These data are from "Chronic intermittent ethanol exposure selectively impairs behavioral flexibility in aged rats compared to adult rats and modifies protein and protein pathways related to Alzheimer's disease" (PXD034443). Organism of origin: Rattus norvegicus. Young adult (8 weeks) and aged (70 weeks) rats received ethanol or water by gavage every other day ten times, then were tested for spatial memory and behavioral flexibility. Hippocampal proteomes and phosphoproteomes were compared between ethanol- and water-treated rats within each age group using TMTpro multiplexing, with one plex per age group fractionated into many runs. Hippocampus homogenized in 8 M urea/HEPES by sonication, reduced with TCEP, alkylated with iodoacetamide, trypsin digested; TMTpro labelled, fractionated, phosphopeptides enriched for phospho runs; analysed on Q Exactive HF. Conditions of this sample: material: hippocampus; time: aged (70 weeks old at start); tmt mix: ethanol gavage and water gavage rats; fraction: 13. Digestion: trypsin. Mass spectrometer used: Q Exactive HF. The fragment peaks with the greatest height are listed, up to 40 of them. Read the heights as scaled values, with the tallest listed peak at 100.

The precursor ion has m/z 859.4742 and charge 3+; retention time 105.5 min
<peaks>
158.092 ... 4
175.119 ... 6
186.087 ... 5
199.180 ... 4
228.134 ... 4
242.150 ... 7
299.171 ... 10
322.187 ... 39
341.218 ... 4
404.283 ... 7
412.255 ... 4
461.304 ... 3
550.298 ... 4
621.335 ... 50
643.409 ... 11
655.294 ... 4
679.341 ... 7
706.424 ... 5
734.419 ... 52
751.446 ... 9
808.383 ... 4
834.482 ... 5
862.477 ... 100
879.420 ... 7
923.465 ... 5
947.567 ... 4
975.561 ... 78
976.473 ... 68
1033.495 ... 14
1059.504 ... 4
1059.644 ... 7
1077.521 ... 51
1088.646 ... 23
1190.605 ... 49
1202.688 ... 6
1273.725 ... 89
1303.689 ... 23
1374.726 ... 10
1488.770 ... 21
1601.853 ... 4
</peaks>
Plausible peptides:
* [+304.2071]-VGC[+57.0215]LQLINALITPAEELDFR | near certain, 99%
Calculated monoisotopic mass: 2575.4004 Da | Intensity explained: 94% | Precursor neutral mass: 2575.401 Da
Peak identities: y1-NH3 158.092 | y1 175.119 | int(NA) 186.087 | int(IN) 228.134 | int(LQ) 242.150 | int(INA) 299.171 | y2 322.187 | int(LIN) 341.218 | b1 404.283 | int(LINA) 412.255 | b2 461.304 | y4 550.298 | b3 621.335 | int(PAEELD) 655.294 | y5 679.341 | a4 706.424 | b4 734.419 | y6 808.383 | a5 834.482 | b5 862.477 | y7 879.420 | a6 947.567 | b6 975.561 | y8 976.473 | y9-H2O 1059.504 | y9 1077.521 | b7 1088.646 | y10 1190.605 | b8 1202.688 | b9 1273.725 | y11 1303.689 | y12 1374.726 | y13 1488.770 | y14 1601.853